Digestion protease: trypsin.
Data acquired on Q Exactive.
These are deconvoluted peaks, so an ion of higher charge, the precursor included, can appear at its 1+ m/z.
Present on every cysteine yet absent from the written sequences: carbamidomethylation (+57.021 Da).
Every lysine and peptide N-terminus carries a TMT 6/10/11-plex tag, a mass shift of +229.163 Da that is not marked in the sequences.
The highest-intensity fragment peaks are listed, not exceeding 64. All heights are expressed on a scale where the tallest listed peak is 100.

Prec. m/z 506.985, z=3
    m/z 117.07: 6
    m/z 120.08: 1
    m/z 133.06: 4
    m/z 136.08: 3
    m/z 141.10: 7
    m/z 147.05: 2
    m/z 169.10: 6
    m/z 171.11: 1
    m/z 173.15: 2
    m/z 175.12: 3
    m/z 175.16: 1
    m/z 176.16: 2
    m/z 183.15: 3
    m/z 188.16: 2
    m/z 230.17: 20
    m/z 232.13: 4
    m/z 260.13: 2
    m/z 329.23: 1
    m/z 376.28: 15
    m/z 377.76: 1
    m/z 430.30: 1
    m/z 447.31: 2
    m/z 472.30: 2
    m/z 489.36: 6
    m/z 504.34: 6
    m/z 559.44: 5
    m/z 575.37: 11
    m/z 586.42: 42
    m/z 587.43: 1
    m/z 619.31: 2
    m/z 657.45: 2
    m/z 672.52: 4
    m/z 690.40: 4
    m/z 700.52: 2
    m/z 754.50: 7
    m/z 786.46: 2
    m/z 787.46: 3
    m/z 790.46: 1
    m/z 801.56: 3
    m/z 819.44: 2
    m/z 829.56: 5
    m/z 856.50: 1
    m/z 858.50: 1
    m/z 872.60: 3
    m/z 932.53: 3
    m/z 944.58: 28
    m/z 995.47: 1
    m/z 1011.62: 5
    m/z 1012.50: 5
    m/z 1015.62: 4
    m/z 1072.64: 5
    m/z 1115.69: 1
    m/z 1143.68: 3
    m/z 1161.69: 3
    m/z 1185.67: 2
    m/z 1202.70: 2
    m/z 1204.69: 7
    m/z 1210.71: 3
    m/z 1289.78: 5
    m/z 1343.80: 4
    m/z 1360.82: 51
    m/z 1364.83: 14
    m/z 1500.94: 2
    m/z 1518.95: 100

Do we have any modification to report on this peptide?
No.

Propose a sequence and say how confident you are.
KLEDAGAK
Confidence: very high, 99%

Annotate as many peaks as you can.
y(1) 376.28
y(2) 447.31
y(3) 504.34
y(4) 575.37
y(5) 690.40
y(6) 819.44
y(7) 932.53
b(1) 587.43
b(2) 700.52
b(3) 829.56
b(4) 944.58
b(5) 1015.62
b(6) 1072.64
b(7) 1143.68
a(1) 559.44
a(2) 672.52
a(3) 801.56
a(7) 1115.69
precursor 1518.95
tag ion 230.17

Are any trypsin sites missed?
Yes, 1: after K1.

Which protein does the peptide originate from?
Large ribosomal subunit protein bL12 (rplL, Q0K605), residues 113 to 120.

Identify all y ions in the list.
y1, y2, y3, y4, y5, y6 and y7.

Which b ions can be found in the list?
b1, b2, b3, b4, b5, b6 and b7.